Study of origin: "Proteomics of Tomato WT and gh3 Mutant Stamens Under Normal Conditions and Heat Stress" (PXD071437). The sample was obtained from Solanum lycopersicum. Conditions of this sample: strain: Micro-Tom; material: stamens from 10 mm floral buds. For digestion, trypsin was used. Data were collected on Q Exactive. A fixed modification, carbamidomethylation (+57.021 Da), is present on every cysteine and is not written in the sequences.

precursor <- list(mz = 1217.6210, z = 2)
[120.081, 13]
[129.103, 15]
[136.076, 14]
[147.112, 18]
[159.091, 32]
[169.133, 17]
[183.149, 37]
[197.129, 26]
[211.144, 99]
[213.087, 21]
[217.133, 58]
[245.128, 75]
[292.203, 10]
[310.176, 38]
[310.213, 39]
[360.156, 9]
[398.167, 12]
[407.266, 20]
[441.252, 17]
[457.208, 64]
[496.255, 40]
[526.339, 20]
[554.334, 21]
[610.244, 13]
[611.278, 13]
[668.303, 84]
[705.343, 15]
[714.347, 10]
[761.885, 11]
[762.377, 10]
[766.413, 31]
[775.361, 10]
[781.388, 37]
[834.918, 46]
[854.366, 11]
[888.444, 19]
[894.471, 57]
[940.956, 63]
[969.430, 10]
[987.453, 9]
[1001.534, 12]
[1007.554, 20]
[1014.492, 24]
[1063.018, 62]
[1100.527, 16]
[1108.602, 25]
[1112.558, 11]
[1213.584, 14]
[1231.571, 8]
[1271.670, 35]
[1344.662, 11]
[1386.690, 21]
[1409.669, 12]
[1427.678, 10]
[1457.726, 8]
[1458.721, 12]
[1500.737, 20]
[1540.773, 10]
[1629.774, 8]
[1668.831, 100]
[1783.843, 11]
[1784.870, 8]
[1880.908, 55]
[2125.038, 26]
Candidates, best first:
1. IPVPFPDPANDYTILIGDWYK, firm
Elemental formula: C118H168N24O32
Calculated mass: 2433.2256 Da
Precursor error: +0.7 ppm
Backbone bonds with an ion: 18 of 20
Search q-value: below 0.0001
Measured neutral mass: 2433.227 Da
Residues whose order the peaks leave open: I1-P2, P8-A9
What each peak is: {"1668.831": "y14", "211.144": "b2", "668.303": "y5", "245.128": "internal PF", "457.208": "internal PFPD", "940.956": "y16++", "1063.018": "y18++", "217.133": "internal PF-CO", "894.471": "y7", "1880.908": "y16", "834.918": "y14++", "496.255": "y3", "310.213": "b3", "310.176": "y2", "781.388": "y6", "183.149": "a2", "1271.670": "y10", "159.091": "imm W", "766.413": "b7", "197.129": "internal PV", "1108.602": "y9", "1014.492": "y17++", "1386.690": "y11", "554.334": "b5", "213.087": "internal PD", "407.266": "b4", "1007.554": "y8", "1500.737": "y12", "526.339": "a5", "147.112": "y1", "441.252": "internal PVPF", "169.133": "internal PV-CO", "129.103": "y1-H2O", "136.076": "imm Y", "120.081": "imm F", "610.244": "internal PDPAND", "611.278": "y4", "398.167": "internal DPAN", "1409.669": "b13-H2O", "1112.558": "y19++", "1783.843": "y15", "1427.678": "b13", "1540.773": "b14", "292.203": "b3-H2O", "360.156": "internal FPD"}